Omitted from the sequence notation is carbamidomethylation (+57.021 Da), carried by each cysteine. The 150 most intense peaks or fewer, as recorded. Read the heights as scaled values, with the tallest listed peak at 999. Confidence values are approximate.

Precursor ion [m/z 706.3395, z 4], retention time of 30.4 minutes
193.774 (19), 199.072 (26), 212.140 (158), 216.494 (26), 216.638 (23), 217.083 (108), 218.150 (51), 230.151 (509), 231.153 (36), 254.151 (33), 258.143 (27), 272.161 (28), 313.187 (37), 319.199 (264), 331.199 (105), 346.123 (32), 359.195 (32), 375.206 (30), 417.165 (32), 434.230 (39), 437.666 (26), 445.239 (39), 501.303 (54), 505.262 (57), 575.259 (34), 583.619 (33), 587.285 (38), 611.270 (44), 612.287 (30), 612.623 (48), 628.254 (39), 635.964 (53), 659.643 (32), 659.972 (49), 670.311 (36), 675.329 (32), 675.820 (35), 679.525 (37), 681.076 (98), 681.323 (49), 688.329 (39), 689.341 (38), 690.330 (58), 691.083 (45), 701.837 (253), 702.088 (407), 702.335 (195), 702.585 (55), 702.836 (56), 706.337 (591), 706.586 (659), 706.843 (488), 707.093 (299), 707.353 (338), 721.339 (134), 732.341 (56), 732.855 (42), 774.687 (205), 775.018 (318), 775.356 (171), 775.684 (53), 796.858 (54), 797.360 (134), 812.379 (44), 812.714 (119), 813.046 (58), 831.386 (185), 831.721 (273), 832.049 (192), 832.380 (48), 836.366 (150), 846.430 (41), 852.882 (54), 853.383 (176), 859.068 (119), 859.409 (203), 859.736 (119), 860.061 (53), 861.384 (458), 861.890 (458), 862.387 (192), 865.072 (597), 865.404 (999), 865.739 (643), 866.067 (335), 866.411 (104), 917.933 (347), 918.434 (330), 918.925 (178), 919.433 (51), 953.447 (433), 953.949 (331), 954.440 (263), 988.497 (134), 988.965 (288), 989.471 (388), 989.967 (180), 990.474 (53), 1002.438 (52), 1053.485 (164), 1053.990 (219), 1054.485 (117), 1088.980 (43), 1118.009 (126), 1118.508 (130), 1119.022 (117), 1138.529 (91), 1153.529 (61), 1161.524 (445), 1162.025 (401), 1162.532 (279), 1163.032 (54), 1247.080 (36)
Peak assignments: 199.072 int. SE-H2O, 212.140 b2-H2O, 217.083 int. SE, 218.150 y2, 230.151 b2, 231.153 b2 iso1, 254.151 int. TGI-H2O, 258.143 int. GIS, 272.161 int. TGI, 313.187 b3-H2O, 319.199 y3, 331.199 b3, 346.123 int. SEE, 359.195 b7^2, 417.165 int. SEEA, 434.230 y4, 501.303 b5, 505.262 y5, 611.270 y11^2, 612.287 y16^3, 612.623 y16^3 iso1, 635.964 y17^3, 659.643 y18^3, 659.972 y18^3 iso1, 681.076 y25^4, 681.323 y25^4 iso1, 701.837 precursor-H2O^4, 702.088 precursor-NH3^4, 702.335 precursor-NH3^4 iso1, 702.585 precursor-NH3^4 iso2, 702.836 precursor-NH3^4 iso3, 706.337 precursor^4, 706.586 precursor^4 iso1, 706.843 precursor^4 iso2, 707.093 precursor^4 iso3, 721.339 y7, 732.341 y13^2, 774.687 y21^3, 775.018 y21^3 iso1, 775.356 y21^3 iso2, 775.684 y21^3 iso3, 796.858 y14^2, 812.379 y22^3, 812.714 y22^3 iso1, 813.046 y22^3 iso2, 831.386 y23^3, 831.721 y23^3 iso1, 832.049 y23^3 iso2, 832.380 y23^3 iso3, 836.366 y8, 846.430 b8, 861.384 y15^2, 861.890 y15^2 iso1, 862.387 y15^2 iso2, 865.072 y24^3, 865.404 y24^3 iso1, 865.739 y24^3 iso2, 866.067 y24^3 iso3, 917.933 y16^2, 918.434 y16^2 iso1, 953.447 y17^2, 953.949 y17^2 iso1, 988.497 b10, 988.965 y18^2, 989.471 y18^2 iso1, 989.967 y18^2 iso2, 990.474 y18^2 iso3, 1053.485 y19^2, 1053.990 y19^2 iso1, 1054.485 y19^2 iso2, 1118.009 y20^2, 1118.508 y20^2 iso1, 1161.524 y21^2, 1162.025 y21^2 iso1, 1162.532 y21^2 iso2, 1163.032 y21^2 iso3
What it could be: {"TKTGISEEAAIEENKRNDDSEADTAK": "99%"}
Modified residues: none
Precursor error: +2.7 ppm
Bond coverage: 20 of 25
Protein match: Telomere-associated protein RIF1 (RIF1, Q5UIP0)
Taxon: Homo sapiens
Measured neutral mass: 2821.329 Da
Order not shown by the fragments: N14-K15, R16-D18, S20-E21, A25-K26

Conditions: Taxonomy: Homo sapiens. Sample conditions: treatment: SP1 motif DNA; method: label-free; reduction/alkylation: TCEP and MMTS. Protein cleavage by trypsin. For these spectra the fragmentation method was HCD.